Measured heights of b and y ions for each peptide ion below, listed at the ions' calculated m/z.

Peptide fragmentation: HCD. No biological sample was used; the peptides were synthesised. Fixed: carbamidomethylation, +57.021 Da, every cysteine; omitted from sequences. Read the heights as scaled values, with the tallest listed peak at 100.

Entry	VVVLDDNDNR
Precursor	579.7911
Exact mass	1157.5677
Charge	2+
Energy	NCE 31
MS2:
175.119;5.0 "y1"
199.144;97.0 "b2"
289.162;33.0 "y2"
298.213;25.0 "b3"
404.189;3.0 "y3"
431.188;4.0 "y7++"
480.723;3.0 "y8++"
518.232;20.0 "y4"
633.259;27.0 "y5"
748.286;80.0 "y6"
861.370;87.0 "y7"
960.438;100.0 "y8"
1059.506;6.0 "y9"
$$$$

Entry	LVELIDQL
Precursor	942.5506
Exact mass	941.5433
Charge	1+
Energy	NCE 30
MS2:
213.160;41.0 "b2"
260.160;9.0 "y2"
342.202;100.0 "b3"
375.187;7.0 "y3"
455.286;58.0 "b4"
488.271;3.0 "y4"
568.370;8.0 "b5"
683.397;4.0 "b6"
$$$$

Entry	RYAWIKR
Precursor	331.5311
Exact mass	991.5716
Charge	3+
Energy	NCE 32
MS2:
175.119;96.0 "y1"
208.653;3.0 "y3++"
303.214;100.0 "y2"
320.172;45.0 "b2"
391.209;82.0 "b3"
416.298;81.0 "y3"
577.288;32.0 "b4"
602.377;12.0 "y4"
673.414;4.0 "y5"
$$$$

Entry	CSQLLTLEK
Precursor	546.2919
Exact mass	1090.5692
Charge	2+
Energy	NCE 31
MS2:
147.113;41.0 "y1"
248.070;41.0 "b2"
276.155;39.0 "y2"
376.129;56.0 "b3"
389.239;36.0 "y3"
489.213;21.0 "b4"
490.287;88.0 "y4"
603.371;100.0 "y5"
716.455;85.0 "y6"
844.514;65.0 "y7"
931.546;48.0 "y8"
$$$$

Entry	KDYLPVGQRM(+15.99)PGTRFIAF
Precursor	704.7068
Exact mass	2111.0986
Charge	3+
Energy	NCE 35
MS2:
166.086;14.7 "y1"
237.123;8.8 "y2"
244.129;61.8 "b2"
407.193;26.5 "b3"
520.277;23.5 "b4"
617.329;2.9 "b5"
653.377;5.9 "y5"
670.351;2.9 "y11++"
698.861;5.9 "y12++"
716.398;14.7 "b6"
748.396;8.8 "y13++"
796.922;100.0 "y14++"
853.464;11.8 "y15++"
908.499;20.6 "y8"
934.996;20.6 "y16++"
992.509;26.5 "y17++"
$$$$

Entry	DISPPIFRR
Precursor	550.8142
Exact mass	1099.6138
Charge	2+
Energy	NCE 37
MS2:
175.119;36.0 "y1"
229.118;30.0 "b2"
316.150;7.0 "b3"
331.220;2.0 "y2"
344.716;30.0 "y5++"
393.243;100.0 "y6++"
436.759;53.0 "y7++"
478.288;9.0 "y3"
493.301;56.0 "y8++"
591.373;5.0 "y4"
688.425;31.0 "y5"
785.478;24.0 "y6"
872.510;11.0 "y7"
926.509;2.0 "b8"
$$$$

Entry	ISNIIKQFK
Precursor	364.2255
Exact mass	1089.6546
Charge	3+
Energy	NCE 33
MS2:
147.113;51.0 "y1"
201.123;9.0 "b2"
294.181;40.0 "y2"
315.166;41.0 "b3"
388.755;10.0 "y6++"
422.240;46.0 "y3"
428.250;8.0 "b4"
445.777;9.0 "y7++"
489.293;22.0 "y8++"
550.335;84.0 "y4"
663.419;100.0 "y5"
776.503;34.0 "y6"
890.546;4.0 "y7"
$$$$

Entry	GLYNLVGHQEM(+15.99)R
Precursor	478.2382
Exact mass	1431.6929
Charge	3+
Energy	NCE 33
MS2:
171.113;30.2 "b2"
175.119;14.0 "y1"
322.154;7.0 "y2"
334.176;2.3 "b3"
358.661;33.7 "y5++"
387.172;57.0 "y6++"
436.706;51.2 "y7++"
451.197;18.6 "y3"
493.248;44.2 "y8++"
550.269;54.6 "y9++"
579.255;38.4 "y4"
631.801;50.0 "y10++"
716.314;20.9 "y5"
773.336;100.0 "y6"
872.404;36.0 "y7"
985.488;9.3 "y8"
$$$$

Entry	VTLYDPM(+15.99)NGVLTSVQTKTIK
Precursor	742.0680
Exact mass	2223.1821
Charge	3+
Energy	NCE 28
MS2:
147.113;2.0 "y1"
201.123;18.0 "b2"
260.197;1.0 "y2"
314.207;4.0 "b3"
361.245;5.0 "y3"
489.340;1.0 "y4"
559.843;1.0 "y10++"
592.298;4.0 "b5"
718.446;4.0 "y6"
816.953;100.0 "y15++"
874.467;40.0 "y16++"
904.546;6.0 "y8"
950.429;4.0 "b8"
955.998;43.0 "y17++"
1005.594;9.0 "y9"
1012.540;25.0 "y18++"
1063.064;6.0 "y19++"
1118.678;13.0 "y10"
$$$$